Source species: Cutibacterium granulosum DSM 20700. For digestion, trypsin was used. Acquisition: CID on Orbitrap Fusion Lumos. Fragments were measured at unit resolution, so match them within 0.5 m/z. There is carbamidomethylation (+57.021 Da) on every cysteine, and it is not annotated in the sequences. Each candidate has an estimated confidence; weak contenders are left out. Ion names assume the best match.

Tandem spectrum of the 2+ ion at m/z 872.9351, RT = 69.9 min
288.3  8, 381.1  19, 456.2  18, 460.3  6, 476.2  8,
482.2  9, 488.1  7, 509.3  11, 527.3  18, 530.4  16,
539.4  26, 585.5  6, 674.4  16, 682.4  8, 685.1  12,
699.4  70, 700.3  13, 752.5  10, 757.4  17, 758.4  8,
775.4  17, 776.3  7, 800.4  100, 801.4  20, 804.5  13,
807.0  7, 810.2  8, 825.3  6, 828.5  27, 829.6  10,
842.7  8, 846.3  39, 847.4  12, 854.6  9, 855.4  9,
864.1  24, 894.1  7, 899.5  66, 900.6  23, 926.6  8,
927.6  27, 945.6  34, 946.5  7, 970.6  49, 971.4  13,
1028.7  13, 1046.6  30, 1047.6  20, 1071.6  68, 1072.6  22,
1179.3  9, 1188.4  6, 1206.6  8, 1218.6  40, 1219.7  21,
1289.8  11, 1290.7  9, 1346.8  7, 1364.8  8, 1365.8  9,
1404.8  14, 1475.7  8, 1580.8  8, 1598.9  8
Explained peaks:
m/z 381.1: y3
m/z 456.2: b5
m/z 482.2: y4
m/z 509.3: b6-H2O
m/z 527.3: b6
m/z 539.4: y5
m/z 674.4: b7
m/z 682.4: y6-NH3
m/z 699.4: y6
m/z 700.3: y6+i
m/z 757.4: b8-H2O
m/z 758.4: b8-H2O+i
m/z 775.4: b8
m/z 776.3: b8+i
m/z 800.4: y7
m/z 801.4: y7+i
m/z 828.5: b9-H2O
m/z 829.6: b9-H2O+i
m/z 846.3: b9
m/z 847.4: b9+i
m/z 864.1: p-H2O^2
m/z 899.5: y8
m/z 900.6: y8+i
m/z 927.6: b10-H2O
m/z 945.6: b10
m/z 946.5: b10+i
m/z 970.6: y9
m/z 971.4: y9+i
m/z 1046.6: b11
m/z 1047.6: b11+i
m/z 1071.6: y10
m/z 1072.6: y10+i
m/z 1206.6: b12
m/z 1218.6: y11
m/z 1219.7: y11+i
m/z 1289.8: y12
m/z 1290.7: y12+i
m/z 1346.8: b14-H2O
m/z 1364.8: b14
m/z 1365.8: b14+i
m/z 1404.8: y13
m/z 1475.7: y14
m/z 1580.8: b16-H2O
m/z 1598.9: b16
Candidates, best first:
- GVLAN(+0.98)AFTAVTCGTSFK - 0.98
PTMs: deamidation on N5; Molecular formula: C77H121N19O25S; Calculated mass: 1743.8502 Da; Precursor error: +3.1 ppm; Bond coverage: 13 of 16; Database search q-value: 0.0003; Protein match: Elongation factor G (fusA, A0A9X5LUN3); Organism: Cutibacterium granulosum